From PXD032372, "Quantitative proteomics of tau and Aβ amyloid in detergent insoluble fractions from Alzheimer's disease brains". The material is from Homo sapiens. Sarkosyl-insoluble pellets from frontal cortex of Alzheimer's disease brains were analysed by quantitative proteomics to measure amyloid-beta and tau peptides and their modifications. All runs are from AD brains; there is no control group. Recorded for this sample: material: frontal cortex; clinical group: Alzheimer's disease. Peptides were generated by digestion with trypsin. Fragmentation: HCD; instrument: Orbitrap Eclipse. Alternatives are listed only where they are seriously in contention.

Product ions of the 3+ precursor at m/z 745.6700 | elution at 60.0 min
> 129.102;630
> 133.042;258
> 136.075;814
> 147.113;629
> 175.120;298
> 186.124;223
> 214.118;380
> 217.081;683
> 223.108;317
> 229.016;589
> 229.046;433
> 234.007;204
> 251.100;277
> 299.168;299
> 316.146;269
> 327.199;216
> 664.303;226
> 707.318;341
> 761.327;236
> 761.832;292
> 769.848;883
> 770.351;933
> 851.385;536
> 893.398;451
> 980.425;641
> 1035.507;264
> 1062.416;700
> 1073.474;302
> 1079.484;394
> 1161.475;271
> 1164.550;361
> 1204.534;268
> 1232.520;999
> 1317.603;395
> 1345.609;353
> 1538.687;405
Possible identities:
1. TDVAFYPNYEDC[Carbamidomethyl]QTVEKR, probable
Mods: carbamidomethylation on C12; Elemental formula: C97H143N25O34S; From protein: Trafficking protein particle complex subunit 9 (TRAPPC9, Q96Q05); Location: 130-147; Taxon: Homo sapiens; Observed mass: 2233.988 Da
Annotation: {"133.042": "C(cam) immonium", "136.075": "Y immonium", "175.120": "y1", "217.081": "b2", "316.146": "b3", "664.303": "y10^2", "761.327": "y12-NH3^2", "761.832": "y12-NH3^2 13C", "769.848": "y12^2", "770.351": "y12^2 13C", "851.385": "y13^2", "1035.507": "y8", "1164.550": "y9", "1538.687": "y12"}